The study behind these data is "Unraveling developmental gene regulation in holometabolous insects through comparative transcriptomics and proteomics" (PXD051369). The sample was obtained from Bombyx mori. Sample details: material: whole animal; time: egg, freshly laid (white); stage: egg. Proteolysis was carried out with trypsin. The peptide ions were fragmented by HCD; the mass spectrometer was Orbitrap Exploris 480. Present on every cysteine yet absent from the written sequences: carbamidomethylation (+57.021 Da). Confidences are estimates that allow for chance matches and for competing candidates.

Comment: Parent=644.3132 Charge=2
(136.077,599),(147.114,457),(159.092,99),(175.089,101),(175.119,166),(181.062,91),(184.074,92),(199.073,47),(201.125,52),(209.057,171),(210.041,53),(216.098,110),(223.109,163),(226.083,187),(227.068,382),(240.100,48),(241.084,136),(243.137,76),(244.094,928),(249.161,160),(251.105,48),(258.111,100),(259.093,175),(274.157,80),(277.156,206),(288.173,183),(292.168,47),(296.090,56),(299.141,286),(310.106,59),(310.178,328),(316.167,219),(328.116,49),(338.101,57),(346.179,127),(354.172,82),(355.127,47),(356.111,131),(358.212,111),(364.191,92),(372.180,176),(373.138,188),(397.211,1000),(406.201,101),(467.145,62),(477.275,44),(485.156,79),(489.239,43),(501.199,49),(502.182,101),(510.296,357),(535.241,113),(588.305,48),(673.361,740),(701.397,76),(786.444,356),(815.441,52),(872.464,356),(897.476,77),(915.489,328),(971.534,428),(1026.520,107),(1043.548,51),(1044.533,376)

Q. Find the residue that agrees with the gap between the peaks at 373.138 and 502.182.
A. The difference is 129.044, which corresponds to glutamate (E), residue mass 129.043.

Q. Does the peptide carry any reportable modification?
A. Yes, deamidation on Q3.

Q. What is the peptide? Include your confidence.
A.
1) DQQ(deam)EIYISYK: 0.99

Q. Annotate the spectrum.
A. 397.211 (y3+), 244.094 (b2+), 673.361 (y5+), 136.077 (imm(Y)), 147.114 (y1+), 227.068 (b2-NH3+), 1044.533 (y8+), 510.296 (y4+), 786.444 (y6+), 310.178 (y2+), 915.489 (y7+), 277.156 (int IY), 373.138 (b3+), 226.083 (b2-H2O+), 372.180 (int Q(deam)EI), 259.093 (int Q(deam)E), 223.109 (int SY-CO), 249.161 (int IY-CO), 241.084 (int Q(deam)E-H2O), 356.111 (b3-NH3+), 346.179 (int YIS-H2O), 535.241 (int Q(deam)EIY), 216.098 (a2+), 1026.520 (y8-H2O+), 406.201 (int EIY), 502.182 (b4+), 258.111 (int QQ(deam)), 364.191 (int YIS), 485.156 (b4-NH3+), 897.476 (y7-H2O+), 243.137 (int EI), 201.125 (int IS), 251.105 (int SY), 292.168 (y2-H2O+), 355.127 (b3-H2O+), 477.275 (int IYIS)

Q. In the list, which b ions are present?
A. b2, b3 and b4.

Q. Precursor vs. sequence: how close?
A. That is an error of +6.8 ppm, since the calculated m/z is 644.3088.

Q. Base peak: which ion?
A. At m/z 397.211 the ion is y3+, which denotes the last 3 residues (SYK), charge 1+.

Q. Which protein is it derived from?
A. Vitellogenin (VG, Q27309), residues 1501 to 1510 (shared; other genes: 1).